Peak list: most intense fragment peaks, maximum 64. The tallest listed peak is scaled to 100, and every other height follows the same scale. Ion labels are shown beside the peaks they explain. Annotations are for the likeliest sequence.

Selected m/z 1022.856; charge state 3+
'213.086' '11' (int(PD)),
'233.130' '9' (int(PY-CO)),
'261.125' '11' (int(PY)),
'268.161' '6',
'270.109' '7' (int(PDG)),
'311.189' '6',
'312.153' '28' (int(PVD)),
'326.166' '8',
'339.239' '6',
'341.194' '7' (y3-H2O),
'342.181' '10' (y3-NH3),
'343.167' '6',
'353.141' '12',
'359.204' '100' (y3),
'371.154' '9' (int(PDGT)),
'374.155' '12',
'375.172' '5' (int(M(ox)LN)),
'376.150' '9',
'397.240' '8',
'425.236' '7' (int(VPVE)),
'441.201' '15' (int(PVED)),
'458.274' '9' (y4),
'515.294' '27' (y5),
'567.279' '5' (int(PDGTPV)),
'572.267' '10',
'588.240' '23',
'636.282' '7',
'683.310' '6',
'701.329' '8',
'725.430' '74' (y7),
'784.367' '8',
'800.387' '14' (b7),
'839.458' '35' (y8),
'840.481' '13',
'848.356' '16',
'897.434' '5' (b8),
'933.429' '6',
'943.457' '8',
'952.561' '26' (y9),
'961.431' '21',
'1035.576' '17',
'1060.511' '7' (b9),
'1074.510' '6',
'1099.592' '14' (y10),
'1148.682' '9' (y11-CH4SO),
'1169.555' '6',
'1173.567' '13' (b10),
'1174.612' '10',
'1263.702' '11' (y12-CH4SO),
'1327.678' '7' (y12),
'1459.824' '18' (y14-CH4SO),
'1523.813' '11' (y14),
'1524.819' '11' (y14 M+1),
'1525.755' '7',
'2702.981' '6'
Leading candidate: IVPVEDM(ox)PYLPDGTPVDIM(ox)LNPLGVPSR
Posterior probability: 90%
Chemical formula: C137H220N32O43S2; Monoisotopic mass: 3065.5453 Da; Intensity explained: 67%; Backbone bonds with an ion: 13 of 27; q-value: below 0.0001; Organism: Streptococcus pneumoniae; Residues whose order the peaks leave open: I1-M7, P11-T14, P15-V16, D17-I18, P22-L23, P26-R28

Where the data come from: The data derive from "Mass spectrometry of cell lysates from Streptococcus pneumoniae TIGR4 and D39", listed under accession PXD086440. Organisms in this study: Streptococcus pneumoniae TIGR4 and Streptococcus pneumoniae D39. Sample details: strain: TIGR4; genotype: wild type; material: cell lysate; extract: size-exclusion fractions 4-5, >10 kDa, SDS-PAGE band. Digested with trypsin. Acquired on Q Exactive HF.